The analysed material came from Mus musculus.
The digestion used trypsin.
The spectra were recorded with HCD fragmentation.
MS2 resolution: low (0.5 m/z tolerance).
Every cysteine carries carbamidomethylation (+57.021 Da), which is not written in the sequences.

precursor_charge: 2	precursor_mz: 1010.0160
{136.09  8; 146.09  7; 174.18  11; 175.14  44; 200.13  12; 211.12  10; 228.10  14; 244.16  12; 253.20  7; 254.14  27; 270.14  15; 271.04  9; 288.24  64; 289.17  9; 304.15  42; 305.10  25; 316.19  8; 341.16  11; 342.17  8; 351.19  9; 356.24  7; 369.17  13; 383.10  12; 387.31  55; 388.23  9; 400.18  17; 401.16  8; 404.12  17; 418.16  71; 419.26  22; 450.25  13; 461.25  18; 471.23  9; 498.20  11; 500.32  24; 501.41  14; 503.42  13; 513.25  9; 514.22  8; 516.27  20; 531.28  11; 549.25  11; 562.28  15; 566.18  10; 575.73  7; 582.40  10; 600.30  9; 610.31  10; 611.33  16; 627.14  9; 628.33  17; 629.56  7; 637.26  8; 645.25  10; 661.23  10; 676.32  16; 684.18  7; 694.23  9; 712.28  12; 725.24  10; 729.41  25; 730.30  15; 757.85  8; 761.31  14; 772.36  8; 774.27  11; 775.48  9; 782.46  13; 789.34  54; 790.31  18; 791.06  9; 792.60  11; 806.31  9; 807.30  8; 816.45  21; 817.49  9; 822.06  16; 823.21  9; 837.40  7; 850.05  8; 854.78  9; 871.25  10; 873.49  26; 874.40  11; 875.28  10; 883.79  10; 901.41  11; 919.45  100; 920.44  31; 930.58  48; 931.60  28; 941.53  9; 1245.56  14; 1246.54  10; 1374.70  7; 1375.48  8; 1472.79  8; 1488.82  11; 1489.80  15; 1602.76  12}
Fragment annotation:
- y1 +R, 175.14
- y2 +L, 288.24
- y3 +V, 387.31
- y4 +L, 500.32
- y6 +TQ, 729.41
- y7 +S, 816.45
- y8 +G, 873.49
- y9 +G, 930.58
- y12 +NSN, 1245.56
- y13 +E, 1374.70
- y14 +N, 1488.82
- b2 +IW(kyn), 304.15
- b3 +N, 418.16
- b4 +L, 531.28
- b5 +N, 645.25
- b6 +E, 774.27
- y2-H2O, 270.14
- y3-H2O, 369.17
- y5-H2O, 610.31
- y5-NH3, 611.33
- b3-H2O, 400.18
- b4-H2O, 513.25
- b5-NH3 or y5, 628.33
- y3 M+1, 388.23
- b3 M+1, 419.26
- y6 M+1, 730.30
- y7 M+1, 817.49
- y8 M+1, 874.40
- y9 M+1, 931.60
- y12 M+1, 1246.54
Rank 1: IW(kyn)NLNENSNGGSTQLVLR (confidence 90%)
Matched intensity: 43%
Bond coverage: 13 of 17
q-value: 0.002
Taxon: Mus musculus
Residues whose order the peaks leave open: I1-W2, N7-N9, T13-Q14